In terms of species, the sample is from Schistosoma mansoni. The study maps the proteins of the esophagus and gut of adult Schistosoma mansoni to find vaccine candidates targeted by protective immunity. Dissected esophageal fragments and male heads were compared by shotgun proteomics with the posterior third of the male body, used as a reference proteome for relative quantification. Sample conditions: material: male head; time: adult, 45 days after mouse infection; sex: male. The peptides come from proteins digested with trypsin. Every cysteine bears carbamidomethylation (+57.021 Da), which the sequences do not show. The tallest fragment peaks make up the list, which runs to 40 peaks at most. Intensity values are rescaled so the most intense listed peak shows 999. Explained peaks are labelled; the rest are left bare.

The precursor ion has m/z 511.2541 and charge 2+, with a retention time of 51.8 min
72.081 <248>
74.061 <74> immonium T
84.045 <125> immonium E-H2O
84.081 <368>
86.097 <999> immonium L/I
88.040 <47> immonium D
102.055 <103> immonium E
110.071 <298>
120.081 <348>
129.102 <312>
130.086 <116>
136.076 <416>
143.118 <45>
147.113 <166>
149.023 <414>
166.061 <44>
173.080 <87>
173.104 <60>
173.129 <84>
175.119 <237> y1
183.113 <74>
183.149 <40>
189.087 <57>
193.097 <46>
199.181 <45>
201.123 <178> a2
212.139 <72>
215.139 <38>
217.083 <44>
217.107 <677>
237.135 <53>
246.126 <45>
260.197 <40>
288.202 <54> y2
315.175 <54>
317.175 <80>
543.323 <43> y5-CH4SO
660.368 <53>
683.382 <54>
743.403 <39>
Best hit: IDEGM[Oxidation]ATLR (probable)
Mods: oxidation on M5
Elemental formula: C41H72N12O16S
Theoretical neutral mass: 1020.4910 Da
Error: +2.6 ppm
Backbone bonds with an ion: 2 of 8
Measured neutral mass: 1020.494 Da